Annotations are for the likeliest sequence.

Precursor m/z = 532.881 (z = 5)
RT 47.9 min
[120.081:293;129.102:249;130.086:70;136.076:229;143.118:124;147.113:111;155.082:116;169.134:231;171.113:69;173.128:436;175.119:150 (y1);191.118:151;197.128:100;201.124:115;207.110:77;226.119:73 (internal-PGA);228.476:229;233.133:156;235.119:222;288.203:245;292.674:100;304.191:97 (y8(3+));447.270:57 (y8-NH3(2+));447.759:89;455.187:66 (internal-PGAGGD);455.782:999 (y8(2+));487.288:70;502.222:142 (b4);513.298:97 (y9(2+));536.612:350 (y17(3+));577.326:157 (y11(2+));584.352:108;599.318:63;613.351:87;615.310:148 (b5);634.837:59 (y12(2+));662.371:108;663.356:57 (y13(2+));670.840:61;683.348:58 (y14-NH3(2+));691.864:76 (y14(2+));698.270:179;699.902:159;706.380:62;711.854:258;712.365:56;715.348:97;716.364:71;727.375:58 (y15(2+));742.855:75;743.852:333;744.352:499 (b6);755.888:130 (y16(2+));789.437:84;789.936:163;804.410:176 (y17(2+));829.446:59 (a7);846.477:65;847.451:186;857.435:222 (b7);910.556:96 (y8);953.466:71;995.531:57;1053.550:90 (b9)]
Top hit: RESELELPVPGAGGDGADPGLSKRPR
Chance of being right: 99%
Modifications: none
Share of listed intensity explained: 40%
Bonds covered: 14 of 25
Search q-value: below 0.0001
Source protein: Isoform 6 of RNA binding protein fox-1 homolog 2 (RBFOX2, O43251-6)
Location: 24-49
Neutral mass: 2659.369 Da
Stretches of unproven order: R1-E4, P8-V9, G16-A17, P19-P25

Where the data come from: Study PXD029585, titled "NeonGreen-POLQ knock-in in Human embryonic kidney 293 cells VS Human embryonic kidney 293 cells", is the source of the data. Species of origin: Homo sapiens. Conditions of this sample: strain: HEK-293T; material: nuclear extract; extract: mNeonGreen-Trap immunoprecipitation. Digestion of the proteins employed trypsin. Fragmentation by HCD; spectra measured on Orbitrap Exploris 480.